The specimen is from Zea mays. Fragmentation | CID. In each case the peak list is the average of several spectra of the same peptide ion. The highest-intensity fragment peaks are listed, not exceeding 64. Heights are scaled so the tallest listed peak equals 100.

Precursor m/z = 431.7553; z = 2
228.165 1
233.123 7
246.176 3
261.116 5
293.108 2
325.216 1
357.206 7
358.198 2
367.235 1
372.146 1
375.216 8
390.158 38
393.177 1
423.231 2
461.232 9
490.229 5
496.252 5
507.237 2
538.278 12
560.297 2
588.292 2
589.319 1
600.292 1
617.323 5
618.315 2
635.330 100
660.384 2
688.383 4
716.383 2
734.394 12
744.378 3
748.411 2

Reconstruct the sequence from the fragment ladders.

Neutral mass 861.496 Da (precursor m/z 431.7553, 2+).

y ions read from the C-terminal end; the starting point is water plus a proton (19.018):
y2 246.176: +227.158 = possibly A + R, or K + V
y3 375.216: +129.040 = E
y4 538.278: +163.062 = Y
y5 635.330: +97.052 = P
y6 734.394: +99.064 = V
Beyond the last y ion, up to the whole peptide (MH+): 128.11 = K

Reading the b ions from the N-terminus, with a proton (1.007) as the start:
b2 228.165: +227.158 = possibly A + R, or K + V
b3 325.216: +97.051 = P
b5 617.323: +292.107 = possibly E + Y
b6 716.383: +99.060 = V
Mass difference, last b ion to MH+ minus H2O: 128.11 = K

The spectrum matches KVPYEVK, whose calculated mass is 861.496 Da.

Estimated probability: 99%
Peak assignments:
| m/z | ion |
|---|---|
| 228.165 | b2 |
| 233.123 | internal-PY-CO |
| 246.176 | y2 |
| 261.116 | internal-PY |
| 293.108 | internal-YE |
| 325.216 | b3 |
| 357.206 | y3-H2O |
| 358.198 | y3-NH3 |
| 372.146 | internal-PYE-H2O |
| 375.216 | y3 |
| 390.158 | internal-PYE |
| 423.231 | precursor-NH3++ |
| 538.278 | y4 |
| 589.319 | a5 |
| 600.292 | b5-NH3 |
| 617.323 | b5 |
| 635.330 | y5 |
| 688.383 | a6 |
| 716.383 | b6 |
| 734.394 | y6 |